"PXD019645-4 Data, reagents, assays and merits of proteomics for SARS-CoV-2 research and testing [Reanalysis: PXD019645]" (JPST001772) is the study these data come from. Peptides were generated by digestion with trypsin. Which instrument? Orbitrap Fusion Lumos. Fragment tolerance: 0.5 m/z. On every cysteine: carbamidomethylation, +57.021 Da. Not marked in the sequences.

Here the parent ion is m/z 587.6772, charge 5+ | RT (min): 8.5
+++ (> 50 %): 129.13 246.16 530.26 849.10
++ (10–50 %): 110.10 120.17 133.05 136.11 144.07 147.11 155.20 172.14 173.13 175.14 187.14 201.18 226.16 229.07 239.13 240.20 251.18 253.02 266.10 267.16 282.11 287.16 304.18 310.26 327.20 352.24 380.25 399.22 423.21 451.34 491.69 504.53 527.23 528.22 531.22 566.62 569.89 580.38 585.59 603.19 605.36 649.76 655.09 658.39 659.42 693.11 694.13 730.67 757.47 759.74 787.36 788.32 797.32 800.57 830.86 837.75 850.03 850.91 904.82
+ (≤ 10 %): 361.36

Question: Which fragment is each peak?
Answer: 175.14 is y1 +R, 304.18 is y2 +E, 530.26 is y4 +PE, 658.39 is y5 +K, 787.36 is y6 +E, 800.57 is y13++, 849.10 is y14++ +P, 655.09 is y16+++ +HE, 693.11 is y17+++ +L, 172.14 is b2 +NG, 287.16 is b3 +D, 759.74 is b20+++ or y19+++, 110.10 is imm(H), 136.11 is imm(Y), 531.22 is y4 M+1, 659.42 is y5 M+1

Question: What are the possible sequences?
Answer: NGDVCISILHEPGEDKYGYEKPEER, very high

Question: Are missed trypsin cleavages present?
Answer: Missed sites: 1, after K16.

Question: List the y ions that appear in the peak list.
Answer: y1, y2, y4, y5, y6, y13, y14, y16 and y17.